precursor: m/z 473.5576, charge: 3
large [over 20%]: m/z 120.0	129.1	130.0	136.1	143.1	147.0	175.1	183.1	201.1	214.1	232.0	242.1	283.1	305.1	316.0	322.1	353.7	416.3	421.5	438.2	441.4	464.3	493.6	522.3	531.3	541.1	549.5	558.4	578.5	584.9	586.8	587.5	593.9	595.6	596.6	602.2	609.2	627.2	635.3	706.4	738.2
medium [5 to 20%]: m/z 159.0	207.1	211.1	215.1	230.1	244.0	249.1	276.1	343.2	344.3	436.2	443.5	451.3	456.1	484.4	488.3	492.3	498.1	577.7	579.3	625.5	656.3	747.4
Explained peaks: 175.1 [y1 +R]; 322.1 [y2 +F]; 522.3 [y4 +SL]; 609.2 [y5 +S]; 738.2 [y6 +E]; 438.2 [y7++ +H]; 531.3 [y8++ +E(+57.02)]; 595.6 [y9++ +E]; 549.5 [b9++]; 211.1 [b2-H2O]; 201.1 [a2]; 305.1 [y5++ or y2-NH3]; 120.0 [immonium F]
Best candidate: EVEE(+57.02)HESSLFR - about even, 55%; or EVEEH(+57.02)ESSLFR - less likely, 20%; or EVE(+57.02)EHESSLFR - less likely, 10%; or another sequence or form - less likely, 15%
The fragments leave the site open.
Protein: Gelsolin-like domain-containing protein (A0A913XRI9) | Location: 129-139 | Protein's organism: Exaiptasia diaphana

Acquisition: This one is from Exaiptasia diaphana. Proteolytic enzyme: trypsin. The spectra come from Orbitrap Fusion Lumos, and fragmentation was by HCD. Fragment masses are of low resolution, good to about 0.5 m/z.